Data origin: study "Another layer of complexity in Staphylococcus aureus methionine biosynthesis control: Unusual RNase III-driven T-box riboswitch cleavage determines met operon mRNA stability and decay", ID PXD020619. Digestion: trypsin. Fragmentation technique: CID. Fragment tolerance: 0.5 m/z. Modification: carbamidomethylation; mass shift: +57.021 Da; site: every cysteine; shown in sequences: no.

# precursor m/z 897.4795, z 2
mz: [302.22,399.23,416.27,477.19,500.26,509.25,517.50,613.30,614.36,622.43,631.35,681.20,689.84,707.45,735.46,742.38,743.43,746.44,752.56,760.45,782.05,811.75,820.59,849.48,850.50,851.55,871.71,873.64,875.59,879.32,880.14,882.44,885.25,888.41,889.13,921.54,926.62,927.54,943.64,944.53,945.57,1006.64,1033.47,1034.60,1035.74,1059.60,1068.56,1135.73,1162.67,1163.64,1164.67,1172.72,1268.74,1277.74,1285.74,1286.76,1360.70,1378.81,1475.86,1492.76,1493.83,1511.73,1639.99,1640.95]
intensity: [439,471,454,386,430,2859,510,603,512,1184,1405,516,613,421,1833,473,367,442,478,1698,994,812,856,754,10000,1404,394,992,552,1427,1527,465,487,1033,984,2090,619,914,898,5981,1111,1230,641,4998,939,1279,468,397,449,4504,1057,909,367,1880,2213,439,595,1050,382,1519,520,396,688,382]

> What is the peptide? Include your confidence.
VR(+10)QDILDAIENTNFK(+8) - firm

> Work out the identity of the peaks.
850.50 (b7); 944.53 (y8); 1034.60 (b9); 1163.64 (b10); 509.25 (b4); 1285.74 (y11); 921.54 (b8); 1277.74 (b11); 735.46 (b6); 760.45 (y6); 1492.76 (b13); 631.35 (y5); 851.55 (b7 isotope); 1059.60 (y9); 1006.64 (a9); 622.43 (b5); 945.57 (y8 isotope); 1164.67 (b10 isotope); 1378.81 (b12); 888.41 (parent-H2O 2+); 873.64 (y7); 1035.74 (b9 isotope); 927.54 (y8-NH3); 1172.72 (y10); 820.59 (b14 2+); 1639.99 (b14); 926.62 (y8-H2O); 613.30 (y5-H2O); 1360.70 (b12-H2O); 1493.83 (b13 isotope); 517.50 (y4); 742.38 (y6-H2O); 399.23 (y3-NH3); 416.27 (y3); 1286.76 (y11 isotope); 302.22 (y2); 500.26 (y4-NH3); 707.45 (a6); 1135.73 (a10); 1511.73 (y13-NH3); 1475.86 (b13-NH3); 1640.95 (b14 isotope); 1268.74 (y11-NH3)

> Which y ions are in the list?
y2, y3, y4, y5, y6, y7, y8, y9, y10 and y11.